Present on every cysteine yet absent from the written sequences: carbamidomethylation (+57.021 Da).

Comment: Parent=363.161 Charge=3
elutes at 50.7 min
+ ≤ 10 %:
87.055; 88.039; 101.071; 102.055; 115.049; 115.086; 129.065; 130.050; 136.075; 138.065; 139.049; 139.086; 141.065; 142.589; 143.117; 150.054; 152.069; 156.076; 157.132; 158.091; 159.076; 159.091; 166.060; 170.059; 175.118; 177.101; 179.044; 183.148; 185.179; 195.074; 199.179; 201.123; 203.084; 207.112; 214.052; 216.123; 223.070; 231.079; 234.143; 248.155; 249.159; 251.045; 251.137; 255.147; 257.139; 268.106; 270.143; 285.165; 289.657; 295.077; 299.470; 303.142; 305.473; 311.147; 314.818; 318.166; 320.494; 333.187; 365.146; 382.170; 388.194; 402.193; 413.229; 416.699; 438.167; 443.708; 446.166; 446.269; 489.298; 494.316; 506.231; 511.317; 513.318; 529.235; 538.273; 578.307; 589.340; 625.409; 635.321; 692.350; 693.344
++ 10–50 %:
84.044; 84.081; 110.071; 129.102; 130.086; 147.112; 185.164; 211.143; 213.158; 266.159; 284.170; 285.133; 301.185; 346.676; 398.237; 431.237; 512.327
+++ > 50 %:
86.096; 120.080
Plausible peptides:
1. M[Oxidation]M[Oxidation]TGGFFHK | 0.99
Molecular formula: C48H70N12O13S2 | Calculated mass: 1086.4627 Da | Intensity explained: 41% | Bonds covered: 7 of 8 | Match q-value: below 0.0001 | Protein match: 4-aminobutyrate aminotransferase, mitochondrial (Abat, P61922) | Protein positions: 359-367 | Organism: Mus musculus | Observed mass: 1086.461 Da
Peak identities:
84.081  imm. K-NH3
110.071  imm. H
120.080  imm. F
129.102  y1-H2O
130.086  y1-NH3
142.589  y2^2
147.112  y1
216.123  y3^2
231.079  b2-CH4SO
266.159  y2-H2O
284.170  y2
289.657  y4^2
295.077  b2
318.166  y5^2
346.676  y6^2
388.194  y7-H2O^2
413.229  y3-H2O
431.237  y3
446.166  b5-CH4SO
578.307  y4
635.321  y5
692.350  y6

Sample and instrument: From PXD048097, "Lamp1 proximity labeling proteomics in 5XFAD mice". Organism of origin: Mus musculus. Proximity-labeled proteins enriched, separated by gel; gel slices reduced (DTT), alkylated (iodoacetamide), trypsin-digested in-gel, peptides extracted with 80% ACN/0.1% TFA; LC-MS/MS on Q Exactive. Recorded for this sample: treatment: proximity labeling with Lamp1 bait. The proteins were cleaved with trypsin. Instrument: Q Exactive, HCD.